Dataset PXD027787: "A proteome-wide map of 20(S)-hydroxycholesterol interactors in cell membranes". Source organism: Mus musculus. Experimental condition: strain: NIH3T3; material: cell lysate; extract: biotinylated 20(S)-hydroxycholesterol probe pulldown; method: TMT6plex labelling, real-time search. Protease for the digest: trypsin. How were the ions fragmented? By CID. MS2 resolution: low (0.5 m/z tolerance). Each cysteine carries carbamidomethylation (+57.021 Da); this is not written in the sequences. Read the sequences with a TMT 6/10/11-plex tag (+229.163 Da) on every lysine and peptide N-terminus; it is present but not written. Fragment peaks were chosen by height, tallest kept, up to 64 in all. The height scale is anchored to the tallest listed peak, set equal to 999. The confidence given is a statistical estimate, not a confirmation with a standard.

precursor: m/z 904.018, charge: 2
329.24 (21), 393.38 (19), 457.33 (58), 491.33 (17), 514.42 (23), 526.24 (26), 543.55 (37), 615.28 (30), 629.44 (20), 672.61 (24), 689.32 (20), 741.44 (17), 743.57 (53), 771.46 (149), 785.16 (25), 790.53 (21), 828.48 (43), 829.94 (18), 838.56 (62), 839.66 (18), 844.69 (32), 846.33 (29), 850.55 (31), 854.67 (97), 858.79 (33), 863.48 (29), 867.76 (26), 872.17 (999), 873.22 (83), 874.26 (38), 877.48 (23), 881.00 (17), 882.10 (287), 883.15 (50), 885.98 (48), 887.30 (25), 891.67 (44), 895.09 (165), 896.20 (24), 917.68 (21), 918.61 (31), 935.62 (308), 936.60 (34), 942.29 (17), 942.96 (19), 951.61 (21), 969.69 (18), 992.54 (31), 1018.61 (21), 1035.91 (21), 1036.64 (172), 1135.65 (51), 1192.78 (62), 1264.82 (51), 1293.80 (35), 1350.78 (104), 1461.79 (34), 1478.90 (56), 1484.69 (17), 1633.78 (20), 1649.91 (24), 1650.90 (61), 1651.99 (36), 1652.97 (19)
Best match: VQGTGVTPPPTPLGTR (secure)
Modified residues: only the fixed ones
Molecular formula: C77[13C]4H136N21[15N]O24
Theoretical neutral mass: 1806.0202 Da
Intensity explained: 41%
Cleavages seen: 9 of 15
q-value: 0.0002
Protein's organism: Mus musculus
Neutral mass: 1806.021 Da
Annotation: 741.44 y7 | 838.56 y8 | 935.62 y9 | 1036.64 y10 | 1192.78 y12 | 1293.80 y13 | 1350.78 y14 | 1478.90 y15 | 329.24 b1 | 457.33 b2 | 514.42 b3 | 771.46 b6 | 969.69 b8 | 1264.82 b11 | 917.68 y9-H2O | 918.61 y9-NH3 | 1018.61 y10-H2O | 1461.79 y15-NH3 | 854.67 b7-H2O | 951.61 b8-H2O | 743.57 a6 | 844.69 a7 | 895.09 p-H2O 2+ | 839.66 y8 isotope | 936.60 y9 isotope